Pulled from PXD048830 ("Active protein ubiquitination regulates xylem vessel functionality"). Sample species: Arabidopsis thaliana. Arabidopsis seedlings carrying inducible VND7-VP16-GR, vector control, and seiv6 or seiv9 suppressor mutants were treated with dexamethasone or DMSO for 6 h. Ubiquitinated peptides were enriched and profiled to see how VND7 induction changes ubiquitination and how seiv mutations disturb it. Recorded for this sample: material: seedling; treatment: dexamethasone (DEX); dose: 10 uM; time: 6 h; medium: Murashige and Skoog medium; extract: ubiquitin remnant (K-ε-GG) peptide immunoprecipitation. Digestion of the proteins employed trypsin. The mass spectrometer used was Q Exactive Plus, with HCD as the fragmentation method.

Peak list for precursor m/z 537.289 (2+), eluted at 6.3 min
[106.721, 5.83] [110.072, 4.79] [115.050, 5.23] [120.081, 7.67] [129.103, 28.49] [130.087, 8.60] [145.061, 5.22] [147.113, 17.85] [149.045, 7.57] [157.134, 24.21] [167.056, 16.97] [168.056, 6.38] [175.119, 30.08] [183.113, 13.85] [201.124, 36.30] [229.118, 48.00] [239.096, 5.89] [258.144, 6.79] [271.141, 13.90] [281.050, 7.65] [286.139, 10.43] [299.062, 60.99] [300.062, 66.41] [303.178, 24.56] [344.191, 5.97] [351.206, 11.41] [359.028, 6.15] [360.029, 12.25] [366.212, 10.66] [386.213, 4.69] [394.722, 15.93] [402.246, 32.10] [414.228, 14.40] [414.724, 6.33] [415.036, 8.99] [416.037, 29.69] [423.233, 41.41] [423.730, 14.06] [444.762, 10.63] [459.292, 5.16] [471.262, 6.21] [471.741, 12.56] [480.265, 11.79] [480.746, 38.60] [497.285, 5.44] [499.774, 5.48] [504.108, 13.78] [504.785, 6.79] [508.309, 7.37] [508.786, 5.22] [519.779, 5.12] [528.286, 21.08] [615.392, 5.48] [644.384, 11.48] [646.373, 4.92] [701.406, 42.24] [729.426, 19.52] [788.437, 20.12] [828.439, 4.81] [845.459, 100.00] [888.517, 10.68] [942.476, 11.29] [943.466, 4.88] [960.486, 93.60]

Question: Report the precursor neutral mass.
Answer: 1072.563 Da, calculated as (m/z − 1.00728) × 2.

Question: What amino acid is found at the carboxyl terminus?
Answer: Arginine, written R.

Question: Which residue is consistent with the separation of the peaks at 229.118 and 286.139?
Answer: Here the gap is 57.021, a match for glycine (G) with its residue mass of 57.021.

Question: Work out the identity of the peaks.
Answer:
  175.119 y1
  303.178 y2
  402.246 y3
  644.384 y4
  701.406 y5
  351.206 y5^2+
  788.437 y6
  394.722 y6^2+
  845.459 y7
  423.233 y7^2+
  960.486 y8
  480.746 y8^2+
  229.118 b2
  286.139 b3
  386.213 y6-NH3^2+
  828.439 y7-NH3
  414.228 y7-H2O^2+
  414.724 y7-NH3^2+
  942.476 y8-H2O
  943.466 y8-NH3
  471.741 y8-H2O^2+
  201.124 a2
  258.144 a3
  528.286 prec-H2O^2+
  145.061 internal GS

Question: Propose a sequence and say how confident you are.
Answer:
  IDGSGK[GG]VQR	near certain

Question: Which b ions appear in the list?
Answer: b2 and b3.

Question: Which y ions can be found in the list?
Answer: y1, y2, y3, y4, y5, y6, y7 and y8.